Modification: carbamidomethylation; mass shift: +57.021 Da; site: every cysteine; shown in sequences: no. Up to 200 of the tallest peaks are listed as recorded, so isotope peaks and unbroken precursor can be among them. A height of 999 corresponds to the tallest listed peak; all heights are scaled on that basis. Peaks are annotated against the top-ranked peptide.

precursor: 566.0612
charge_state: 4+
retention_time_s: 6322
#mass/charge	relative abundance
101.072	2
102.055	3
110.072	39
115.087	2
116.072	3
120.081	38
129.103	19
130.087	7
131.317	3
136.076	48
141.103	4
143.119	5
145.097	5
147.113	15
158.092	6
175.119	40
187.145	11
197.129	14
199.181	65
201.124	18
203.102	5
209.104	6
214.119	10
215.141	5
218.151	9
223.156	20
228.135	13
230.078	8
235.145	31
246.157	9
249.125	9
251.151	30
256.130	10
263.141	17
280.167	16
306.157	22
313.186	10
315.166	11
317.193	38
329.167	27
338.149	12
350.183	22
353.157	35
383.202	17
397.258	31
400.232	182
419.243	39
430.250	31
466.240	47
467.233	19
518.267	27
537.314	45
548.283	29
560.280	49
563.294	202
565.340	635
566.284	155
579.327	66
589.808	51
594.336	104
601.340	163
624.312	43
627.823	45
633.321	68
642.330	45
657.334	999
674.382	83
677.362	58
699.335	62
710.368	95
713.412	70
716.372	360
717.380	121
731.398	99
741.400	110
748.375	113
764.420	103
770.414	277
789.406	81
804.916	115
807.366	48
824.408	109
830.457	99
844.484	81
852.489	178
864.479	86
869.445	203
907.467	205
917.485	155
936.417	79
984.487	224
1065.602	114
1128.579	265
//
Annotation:
mz,ion
175.119,y(1) +R
246.157,y(2) +A
317.193,y(3) +A
560.280,y(6) +GAD
657.334,y(7) +P
329.167,y(7)^2
770.414,y(8) +L
907.467,y(9) +H
748.375,y(14)^2
804.916,y(15)^2 +L
869.445,y(16)^2 +E
158.092,y(1)-NH3
563.294,y(11)-H2O^2
917.485,y(17)-NH3^2
199.181,a(2)
315.166,TNV internal
102.055,imm. E
110.072,imm. H
Suggested sequence: LLSPLELHTNVHHLPGADAAR
Probability: 90%
Not ruled out: -
PTMs: none
Elemental formula: C100H161N31O29
Monoisotopic mass: 2260.2076 Da
Precursor mass error: +3.6 ppm
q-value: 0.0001
Taxon: Toxoplasma gondii
Precursor neutral mass: 2260.216 Da
Stretches of unproven order: L1-L5, H8-H12, G16-D18
Probable second peptide in the scan: SQHIIVNALDNIQAR (3+, m/z 564.65): b(3) 353.157, b(4) 466.240, b(5) 579.327, y(5) 601.340, y(6) 716.372

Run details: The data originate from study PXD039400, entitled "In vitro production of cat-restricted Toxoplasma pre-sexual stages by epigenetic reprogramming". Species in the dataset: Homo sapiens and Toxoplasma gondii RH. The sample: strain: RH AP2XII-1 mAID / AP2XI-2 mAID; material: infected human foreskin fibroblast cells; genotype: AP2XII-1 and AP2XI-2 conditional double knockdown (auxin-inducible degron); treatment: indole-3-acetic acid (AP2 depletion); time: 48 h; medium: DMEM with 10% fetal bovine serum. Peptides were generated by digestion with trypsin. Data were collected on Q Exactive HF.